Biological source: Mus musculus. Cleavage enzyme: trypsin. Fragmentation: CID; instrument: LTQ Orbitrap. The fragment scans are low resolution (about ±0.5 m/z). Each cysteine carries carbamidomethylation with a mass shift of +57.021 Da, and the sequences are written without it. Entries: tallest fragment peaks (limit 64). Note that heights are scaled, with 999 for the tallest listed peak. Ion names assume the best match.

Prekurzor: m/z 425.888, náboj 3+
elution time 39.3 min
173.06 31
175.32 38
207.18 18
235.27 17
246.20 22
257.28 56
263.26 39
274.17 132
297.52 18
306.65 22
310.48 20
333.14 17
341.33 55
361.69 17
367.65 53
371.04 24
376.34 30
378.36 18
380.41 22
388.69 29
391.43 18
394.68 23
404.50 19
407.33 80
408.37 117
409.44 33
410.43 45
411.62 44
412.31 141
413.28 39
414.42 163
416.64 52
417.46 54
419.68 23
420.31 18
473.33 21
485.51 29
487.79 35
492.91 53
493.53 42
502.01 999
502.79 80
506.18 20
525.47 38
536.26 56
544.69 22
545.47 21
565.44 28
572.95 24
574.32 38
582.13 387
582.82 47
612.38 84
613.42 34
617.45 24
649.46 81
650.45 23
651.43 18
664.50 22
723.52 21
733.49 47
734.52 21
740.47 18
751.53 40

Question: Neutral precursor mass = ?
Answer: Applying (m/z − 1.00728) × 3 yields 1274.642 Da.

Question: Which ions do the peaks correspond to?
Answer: 246.20 -> a2; 263.26 -> y5^2+; 274.17 -> b2; 341.33 -> y3; 412.31 -> y4; 413.28 -> y4 isotope; 502.01 -> y9^2+; 536.26 -> b4; 582.13 -> y10^2+; 612.38 -> y6; 613.42 -> y6 isotope; 740.47 -> y7

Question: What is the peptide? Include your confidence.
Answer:
#1 LCYVQSLAGHK - almost certain, 99%

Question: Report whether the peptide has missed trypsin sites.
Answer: No missed sites.

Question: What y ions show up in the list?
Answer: y3, y4, y5, y6, y7, y9 and y10.

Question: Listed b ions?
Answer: b2 and b4.

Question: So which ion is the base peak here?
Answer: m/z 502.01 = y9^2+; the last 9 residues (YVQSLAGHK), charge 2+.